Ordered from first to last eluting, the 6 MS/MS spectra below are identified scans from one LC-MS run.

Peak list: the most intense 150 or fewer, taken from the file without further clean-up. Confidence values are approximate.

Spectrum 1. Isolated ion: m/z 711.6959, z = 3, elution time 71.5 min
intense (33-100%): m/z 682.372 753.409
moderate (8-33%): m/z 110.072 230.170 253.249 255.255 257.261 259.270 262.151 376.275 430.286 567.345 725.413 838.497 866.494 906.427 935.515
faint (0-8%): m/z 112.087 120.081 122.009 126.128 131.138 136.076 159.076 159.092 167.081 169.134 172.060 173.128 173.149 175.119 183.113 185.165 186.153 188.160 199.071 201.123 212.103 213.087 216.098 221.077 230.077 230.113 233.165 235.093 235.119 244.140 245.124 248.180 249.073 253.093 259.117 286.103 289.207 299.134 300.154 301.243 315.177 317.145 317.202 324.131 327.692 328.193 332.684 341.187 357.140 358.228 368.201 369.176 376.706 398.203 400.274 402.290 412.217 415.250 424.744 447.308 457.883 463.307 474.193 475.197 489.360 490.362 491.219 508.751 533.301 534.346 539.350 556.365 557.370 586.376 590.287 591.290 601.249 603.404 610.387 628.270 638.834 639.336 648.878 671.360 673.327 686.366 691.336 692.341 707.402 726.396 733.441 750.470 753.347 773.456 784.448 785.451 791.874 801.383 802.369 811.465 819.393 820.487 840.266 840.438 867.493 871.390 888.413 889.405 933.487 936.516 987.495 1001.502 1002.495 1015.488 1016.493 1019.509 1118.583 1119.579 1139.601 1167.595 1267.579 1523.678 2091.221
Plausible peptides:
1) [+229.1629]-SLHDALC[+45.9877]VLSQTVNDSR: fairly high
Protein: CCT-beta (KIW84_034237, A0A9D4XY30)
Precursor neutral mass: 2132.066 Da
Assigned peaks:
Imm-H: 110.072
Imm-R-NH3: 112.087
tag reporter: 126.128
tag reporter: 131.138
int. LS-CO: 173.128
y1+: 175.119
int. LS-H2O: 183.113
int. LS: 201.123
int. QT-H2O: 212.103
int. SQ: 216.098
int. C[+45.9877]V-CO: 221.077
int. ND: 230.077
int. QT: 230.113
tag ion: 230.170
y2-H2O+: 244.140
y2-NH3+: 245.124
int. C[+45.9877]V: 249.073
int. HD: 253.093
y2+: 262.151
a1+: 289.207
int. SQT-H2O: 299.134
int. DAL: 300.154
int. SQT: 317.145
b1+: 317.202
int. HDA: 324.131
b4-H2O++: 332.684
b5-H2O++: 368.201
a2+: 402.290
b6-H2O++: 424.744
b2+: 430.286
y4-NH3+: 474.193
y4-NH3+ isotope: 475.197
y4+: 491.219
a3+: 539.350
b3+: 567.345
y5+: 590.287
y5+ isotope: 591.290
y6-H2O+: 673.327
b4+: 682.372
y6+: 691.336
y6+ isotope: 692.341
a5+: 725.413
b5+: 753.409
y7-H2O+: 801.383
y7-NH3+: 802.369
y7+: 819.393
a6+: 838.497
b6+: 866.494
b6+ isotope: 867.493
y8-H2O+: 888.413
y8-NH3+: 889.405
y8+: 906.427
a7+: 987.495
y9-H2O+: 1001.502
b7+: 1015.488
b7+ isotope: 1016.493
y9+: 1019.509
y10+: 1118.583
y10+ isotope: 1119.579
y11+: 1267.579

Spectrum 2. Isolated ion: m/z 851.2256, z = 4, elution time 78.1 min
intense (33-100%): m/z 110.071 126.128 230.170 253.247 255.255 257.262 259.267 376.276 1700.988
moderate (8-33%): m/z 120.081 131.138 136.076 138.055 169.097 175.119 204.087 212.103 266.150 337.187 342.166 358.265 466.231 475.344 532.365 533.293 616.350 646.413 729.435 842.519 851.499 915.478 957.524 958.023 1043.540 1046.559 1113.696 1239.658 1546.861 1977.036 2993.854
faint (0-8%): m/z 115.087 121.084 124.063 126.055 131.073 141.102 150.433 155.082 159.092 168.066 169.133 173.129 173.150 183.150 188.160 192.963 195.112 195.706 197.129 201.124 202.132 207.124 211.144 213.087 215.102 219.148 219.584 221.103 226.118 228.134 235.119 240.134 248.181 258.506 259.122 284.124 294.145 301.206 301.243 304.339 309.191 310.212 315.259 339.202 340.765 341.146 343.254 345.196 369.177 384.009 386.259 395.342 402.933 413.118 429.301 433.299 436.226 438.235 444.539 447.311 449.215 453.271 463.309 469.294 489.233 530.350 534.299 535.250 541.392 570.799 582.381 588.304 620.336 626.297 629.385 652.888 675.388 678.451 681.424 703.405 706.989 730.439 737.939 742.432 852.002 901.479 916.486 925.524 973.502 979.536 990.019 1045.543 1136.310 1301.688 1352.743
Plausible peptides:
1) [+229.1629]-GVM[+15.9949]LGPDQPVILHM[+15.9949]LDIPPAAESLNGVK[+229.1629]: fairly high
Mods: a TMT 6/10/11-plex tag on the N-terminus, oxidation on M3, oxidation on M14 and a TMT 6/10/11-plex tag on K28
Elemental formula: C146[13C]8H255N35[15N]2O44S2
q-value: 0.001
Protein: Malate dehydrogenase (KIW84_063357, A0A9D4W9U4)
Precursor neutral mass: 3400.873 Da
Order not shown by the fragments: G1-V2, L4-G5, P6-D7, P9-V10, L12-L24
Assigned peaks:
Imm-H: 110.071
tag reporter: 126.128
tag reporter: 131.138
tag ion: 230.170
int. PAA: 240.134
int. PPA: 266.150
int. PVI: 310.212
int. PPAA: 337.187
int. PDQ: 341.146
a2+: 358.265
int. PAAE: 369.177
y1+: 376.276
b2+: 386.259
int. PPAAE: 466.231
b3-CH4SO+: 469.294
y2+: 475.344
y3+: 532.365
b3+: 533.293
b3+ isotope: 534.299
b4-CH4SO+: 582.381
y4-NH3+: 629.385
y4+: 646.413
b5+: 703.405
b7+: 915.478
b7+ isotope: 916.486
b8-CH4SO+: 979.536
b8+: 1043.540
b10+: 1239.658
b11+: 1352.743

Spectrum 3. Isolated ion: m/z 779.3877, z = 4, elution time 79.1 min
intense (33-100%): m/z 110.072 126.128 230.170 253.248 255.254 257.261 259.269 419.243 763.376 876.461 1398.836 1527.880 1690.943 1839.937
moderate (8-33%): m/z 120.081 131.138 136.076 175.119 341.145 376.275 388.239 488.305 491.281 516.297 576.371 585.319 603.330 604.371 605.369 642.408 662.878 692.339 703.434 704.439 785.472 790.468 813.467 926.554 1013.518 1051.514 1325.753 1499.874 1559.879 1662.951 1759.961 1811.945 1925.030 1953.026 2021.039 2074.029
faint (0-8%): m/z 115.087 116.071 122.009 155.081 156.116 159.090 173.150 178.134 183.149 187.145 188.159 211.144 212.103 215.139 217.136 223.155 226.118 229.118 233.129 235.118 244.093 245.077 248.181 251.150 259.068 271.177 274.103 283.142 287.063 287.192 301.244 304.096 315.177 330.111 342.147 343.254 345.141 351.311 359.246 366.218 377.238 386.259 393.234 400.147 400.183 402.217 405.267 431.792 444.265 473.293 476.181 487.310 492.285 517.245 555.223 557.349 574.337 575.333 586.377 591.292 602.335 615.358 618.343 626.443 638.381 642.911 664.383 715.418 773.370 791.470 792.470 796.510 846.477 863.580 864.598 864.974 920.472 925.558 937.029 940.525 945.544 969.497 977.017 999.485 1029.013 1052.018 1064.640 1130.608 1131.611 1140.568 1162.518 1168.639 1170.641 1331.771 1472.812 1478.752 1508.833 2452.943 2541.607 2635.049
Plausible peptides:
1) [+229.1629]-GTQSPIIK[+229.1629]DEYC[+45.9877]LC[+45.9877]HLATGDMLR: fairly high
Protein: adenylate kinase (KIW84_042018, A0A9D5AS10)
Precursor neutral mass: 3113.522 Da
Assigned peaks:
Imm-H: 110.072
tag reporter: 126.128
tag reporter: 131.138
Imm-Y: 136.076
y1+: 175.119
int. PI-CO: 183.149
int. PI: 211.144
int. HL-CO: 223.155
tag ion: 230.170
int. DE: 245.077
int. HL: 251.150
int. C[+45.9877]H-CO: 259.068
y2-NH3+: 271.177
int. TGD: 274.103
int. C[+45.9877]H: 287.063
b1+: 287.192
int. GDM: 304.096
int. ATGD: 345.141
b2+: 388.239
int. LC[+45.9877]H: 400.147
y3-NH3+: 402.217
y3+: 419.243
int. K[+229.1629]D: 473.293
a3+: 488.305
b3+: 516.297
y4-NH3+: 517.245
a4+: 575.333
b4-H2O+: 585.319
int. IK[+229.1629]D: 586.377
y5+: 591.292
int. K[+229.1629]DE: 602.335
b4+: 603.330
b8++: 642.408
b8++ isotope: 642.911
y6+: 692.339
int. IK[+229.1629]DE: 715.418
y7+: 763.376
a6+: 785.472
int. PIIK[+229.1629]D: 796.510
b6+: 813.467
y8+: 876.461
b12++: 920.472
int. PIIK[+229.1629]DE: 925.558
b7+: 926.554
b13++: 977.017
y9+: 1013.518
b14++: 1051.514
b14++ isotope: 1052.018
y10+: 1162.518
b9+: 1398.836
a10+: 1499.874
b10+: 1527.880
a11+: 1662.951
b11+: 1690.943
a12+: 1811.945
b12+: 1839.937
a13+: 1925.030
b13+: 1953.026
Likely also present: [+229.1629]-FNIVSPGADMTIYFPYSDK[+229.1629]EK[+229.1629]/4 at m/z 778.17, with y1+ 376.275, b2+ 491.281, b4+ 703.434, b5+ 790.468, y5+ 1064.640, b9+ 1130.608

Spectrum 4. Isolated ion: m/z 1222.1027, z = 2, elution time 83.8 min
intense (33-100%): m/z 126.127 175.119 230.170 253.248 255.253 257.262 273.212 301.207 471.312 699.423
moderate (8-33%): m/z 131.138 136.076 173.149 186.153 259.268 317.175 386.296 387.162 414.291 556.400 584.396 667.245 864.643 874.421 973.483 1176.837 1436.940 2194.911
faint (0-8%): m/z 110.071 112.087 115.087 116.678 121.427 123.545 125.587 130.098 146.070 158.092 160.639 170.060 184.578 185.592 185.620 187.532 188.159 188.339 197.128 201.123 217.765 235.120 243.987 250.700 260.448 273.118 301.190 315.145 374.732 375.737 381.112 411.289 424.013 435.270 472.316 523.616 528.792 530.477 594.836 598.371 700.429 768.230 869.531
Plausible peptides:
1) [+229.1629]-AIGIDLGTTYSC[+45.9877]VGVWQNDR: fairly high
Precursor neutral mass: 2442.191 Da
Assigned peaks:
Imm-R-NH3: 112.087
tag reporter: 126.127
tag reporter: 131.138
Imm-Y: 136.076
y1-NH3+: 158.092
y1+: 175.119
tag ion: 230.170
y2-NH3+: 273.118
a1+: 273.212
b1+: 301.207
int. WQ: 315.145
a2+: 386.296
y3-NH3+: 387.162
b2+: 414.291
b3+: 471.312
b3+ isotope: 472.316
a4+: 556.400
b4+: 584.396
b5+: 699.423
b5+ isotope: 700.429
b7+: 869.531
y7+: 874.421
y8+: 973.483

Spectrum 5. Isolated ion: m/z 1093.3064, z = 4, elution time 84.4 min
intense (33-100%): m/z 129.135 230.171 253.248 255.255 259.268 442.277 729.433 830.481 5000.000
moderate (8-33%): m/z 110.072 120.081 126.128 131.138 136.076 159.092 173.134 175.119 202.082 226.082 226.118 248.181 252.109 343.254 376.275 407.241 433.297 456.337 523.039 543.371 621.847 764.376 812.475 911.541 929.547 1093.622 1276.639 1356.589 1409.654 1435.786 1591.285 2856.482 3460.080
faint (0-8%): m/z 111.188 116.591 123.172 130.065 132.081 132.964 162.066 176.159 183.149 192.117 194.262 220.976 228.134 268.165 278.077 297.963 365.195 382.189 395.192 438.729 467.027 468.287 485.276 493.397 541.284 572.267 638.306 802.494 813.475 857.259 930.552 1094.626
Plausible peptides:
1) [+229.1629]-LLSGETVQNASNSQQPESVVHNIVFWSNGFTVNDGPLR: fairly high
Mods: a TMT 6/10/11-plex tag on the N-terminus
Elemental formula: C189[13C]4H298N53[15N]O62
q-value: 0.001
Protein: Plant UBX domain-containing protein 3 (KIW84_014847, A0A9D5BP25)
Precursor neutral mass: 4369.196 Da
Order not shown by the fragments: G4-E5, Q8-D34, G35-L37
Assigned peaks:
Imm-H: 110.072
Imm-F: 120.081
tag reporter: 126.128
tag reporter: 129.135
tag reporter: 131.138
Imm-W: 159.092
y1+: 175.119
int. SN: 202.082
int. QP: 226.118
int. VQ: 228.134
tag ion: 230.171
int. HN: 252.109
int. GPL: 268.165
b1+: 343.254
int. HNI: 365.195
y4+: 442.277
b2+: 456.337
b3+: 543.371
b5+: 729.433
b6-H2O+: 812.475
b6-H2O+ isotope: 813.475
b6+: 830.481
b7-H2O+: 911.541
b7+: 929.547
b7+ isotope: 930.552

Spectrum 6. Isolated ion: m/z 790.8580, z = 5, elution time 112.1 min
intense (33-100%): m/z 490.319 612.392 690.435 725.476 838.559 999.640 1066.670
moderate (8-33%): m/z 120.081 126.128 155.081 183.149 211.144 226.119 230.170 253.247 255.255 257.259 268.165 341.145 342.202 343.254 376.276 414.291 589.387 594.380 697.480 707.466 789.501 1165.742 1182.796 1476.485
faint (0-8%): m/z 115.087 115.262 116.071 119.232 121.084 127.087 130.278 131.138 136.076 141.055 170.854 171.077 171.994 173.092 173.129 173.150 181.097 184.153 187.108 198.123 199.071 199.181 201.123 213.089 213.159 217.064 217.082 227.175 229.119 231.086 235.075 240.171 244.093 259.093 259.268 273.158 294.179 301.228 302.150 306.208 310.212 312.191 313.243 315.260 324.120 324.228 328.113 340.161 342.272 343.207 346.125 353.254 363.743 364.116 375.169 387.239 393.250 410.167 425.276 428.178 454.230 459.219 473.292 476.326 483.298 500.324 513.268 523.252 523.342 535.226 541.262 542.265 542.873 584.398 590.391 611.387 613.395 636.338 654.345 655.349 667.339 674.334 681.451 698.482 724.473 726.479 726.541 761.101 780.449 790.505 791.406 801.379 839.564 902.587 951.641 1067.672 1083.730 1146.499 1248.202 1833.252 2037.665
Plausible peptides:
1) [+229.1629]-IAPTILLDVPQDSLIM[+15.9949]SEEIFGPLLPIVTVNK[+229.1629]: fairly high
Mods: a TMT 6/10/11-plex tag on the N-terminus, oxidation on M16 and a TMT 6/10/11-plex tag on K32
Elemental formula: C177[13C]8H307N37[15N]2O52S
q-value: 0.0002
Protein: Aldehyde dehydrogenase (KIW84_052623, A0A9D5AFH7)
Precursor neutral mass: 3949.254 Da
Order not shown by the fragments: P3-T4, P10-L25, I27-V28
Assigned peaks:
Imm-F: 120.081
Imm-F isotope: 121.084
tag reporter: 126.128
int. GP-CO: 127.087
tag reporter: 131.138
int. GP: 155.081
int. SL-CO: 173.129
int. PL-CO: 183.149
int. PL-CO isotope: 184.153
int. PQ-CO: 198.123
int. SE-H2O: 199.071
int. IL-CO: 199.181
int. SL: 201.123
int. PL: 211.144
int. IV: 213.159
int. M[+15.9949]S-H2O: 217.064
int. SE: 217.082
int. PQ: 226.119
int. IL: 227.175
int. LD: 229.119
tag ion: 230.170
int. M[+15.9949]S: 235.075
int. QD: 244.093
int. EE: 259.093
int. GPL: 268.165
int. PTI-H2O: 294.179
int. FGP: 302.150
int. PIV: 310.212
int. PTI: 312.191
a1+: 315.260
int. PLL: 324.228
int. SEE-H2O: 328.113
int. PQD: 341.145
int. LLD: 342.202
int. LLD isotope: 343.207
b1+: 343.254
int. SEE: 346.125
int. M[+15.9949]SE: 364.116
y1+: 376.276
b2+: 414.291
int. PTIL: 425.276
int. PQDS: 428.178
y2-NH3+: 473.292
y2+: 490.319
y7++: 500.324
int. PQDSL: 541.262
int. PQDSL isotope: 542.265
a4+: 584.398
y3+: 589.387
y3+ isotope: 590.391
b4-H2O+: 594.380
b4+: 612.392
b4+ isotope: 613.395
int. PQDSLI: 654.345
int. PQDSLI isotope: 655.349
y4+: 690.435
a5+: 697.480
a5+ isotope: 698.482
b5-H2O+: 707.466
b5+: 725.476
b5+ isotope: 726.479
b6+: 838.559
b6+ isotope: 839.564
y6+: 902.587
b7+: 951.641
y7+: 999.640
b8+: 1066.670
b8+ isotope: 1067.672
b9+: 1165.742

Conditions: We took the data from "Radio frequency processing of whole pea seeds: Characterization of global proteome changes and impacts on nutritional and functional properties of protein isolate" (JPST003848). Source organism: Lathyrus oleraceus subsp. oleraceus. The digest was prepared with trypsin. MS used: Q Exactive.